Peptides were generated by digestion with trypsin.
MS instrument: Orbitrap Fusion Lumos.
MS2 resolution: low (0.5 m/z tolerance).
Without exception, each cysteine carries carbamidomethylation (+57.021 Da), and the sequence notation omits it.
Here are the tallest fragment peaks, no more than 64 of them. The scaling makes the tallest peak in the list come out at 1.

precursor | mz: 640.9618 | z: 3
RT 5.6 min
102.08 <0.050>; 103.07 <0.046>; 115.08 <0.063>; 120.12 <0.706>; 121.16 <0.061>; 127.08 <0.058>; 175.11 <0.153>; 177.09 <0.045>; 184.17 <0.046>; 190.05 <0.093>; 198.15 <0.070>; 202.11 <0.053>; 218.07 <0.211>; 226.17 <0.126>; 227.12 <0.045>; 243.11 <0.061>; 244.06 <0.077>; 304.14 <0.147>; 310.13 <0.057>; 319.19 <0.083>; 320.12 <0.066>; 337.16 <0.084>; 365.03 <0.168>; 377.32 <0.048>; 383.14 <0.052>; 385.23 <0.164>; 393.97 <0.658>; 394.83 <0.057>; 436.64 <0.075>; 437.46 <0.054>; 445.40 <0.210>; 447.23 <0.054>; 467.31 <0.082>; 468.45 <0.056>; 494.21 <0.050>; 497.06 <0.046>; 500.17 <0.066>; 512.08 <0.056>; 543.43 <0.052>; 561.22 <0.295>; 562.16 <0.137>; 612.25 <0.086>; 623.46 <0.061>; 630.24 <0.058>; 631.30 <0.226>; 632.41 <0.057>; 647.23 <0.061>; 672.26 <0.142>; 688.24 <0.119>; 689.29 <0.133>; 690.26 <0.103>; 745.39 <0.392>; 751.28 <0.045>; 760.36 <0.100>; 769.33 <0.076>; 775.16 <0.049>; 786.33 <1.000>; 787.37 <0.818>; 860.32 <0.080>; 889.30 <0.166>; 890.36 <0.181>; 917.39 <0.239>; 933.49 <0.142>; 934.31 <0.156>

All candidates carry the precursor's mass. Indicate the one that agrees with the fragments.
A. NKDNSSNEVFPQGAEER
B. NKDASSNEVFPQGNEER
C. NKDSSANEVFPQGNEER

A.

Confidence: 0.99
Fragment ions: 120.12 immonium F; 175.11 y1; 226.17 b2-NH3; 243.11 b2; 304.14 y2; 393.97 y7²⁺; 445.40 b8²⁺; 467.31 y8²⁺; 561.22 y5; 562.16 y5 isotope; 689.29 y6; 760.36 b7; 769.33 y7-NH3; 786.33 y7; 889.30 b8; 933.49 y8